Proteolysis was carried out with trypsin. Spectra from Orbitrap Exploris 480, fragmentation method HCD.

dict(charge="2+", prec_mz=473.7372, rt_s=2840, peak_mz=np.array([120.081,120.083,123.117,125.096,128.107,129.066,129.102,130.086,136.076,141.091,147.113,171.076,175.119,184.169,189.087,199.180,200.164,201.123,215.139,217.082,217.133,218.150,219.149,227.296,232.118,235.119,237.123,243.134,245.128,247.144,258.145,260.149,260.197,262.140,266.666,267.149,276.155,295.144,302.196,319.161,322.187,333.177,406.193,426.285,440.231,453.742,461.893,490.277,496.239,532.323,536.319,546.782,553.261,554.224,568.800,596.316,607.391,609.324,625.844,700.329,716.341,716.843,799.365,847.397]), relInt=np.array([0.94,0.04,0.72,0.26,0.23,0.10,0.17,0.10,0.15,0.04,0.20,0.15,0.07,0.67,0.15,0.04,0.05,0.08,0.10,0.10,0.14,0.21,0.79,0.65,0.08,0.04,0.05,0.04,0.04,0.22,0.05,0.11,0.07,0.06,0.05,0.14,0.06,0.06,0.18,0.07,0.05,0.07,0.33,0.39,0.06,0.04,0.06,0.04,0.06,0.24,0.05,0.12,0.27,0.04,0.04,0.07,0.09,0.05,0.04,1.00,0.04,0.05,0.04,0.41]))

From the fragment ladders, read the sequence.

The precursor is at m/z 473.7372, its charge is 2+, and its neutral mass is 945.460 Da.

y series, read from the C-terminus, beginning at water plus a proton (19.018):
y1 147.113: +128.095 = K
y2 262.140: +115.027 = D
y3 319.161: +57.021 = G
y4 406.193: +87.032 = S
y5 553.261: +147.068 = F
y6 700.329: +147.068 = F
y7 847.397: +147.068 = F
MH+ - last y ion: 99.07 = V

With a calculated mass of 945.460 Da, VFFFSGDK is the matched peptide.

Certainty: confident
Assigned peaks: 147.113 is y1, 262.140 is y2, 319.161 is y3, 406.193 is y4, 553.261 is y5, 700.329 is y6, 847.397 is y7, 247.144 is b2, 129.102 is y1-H2O, 130.086 is y1-NH3, 219.149 is a2, 120.081 is immonium F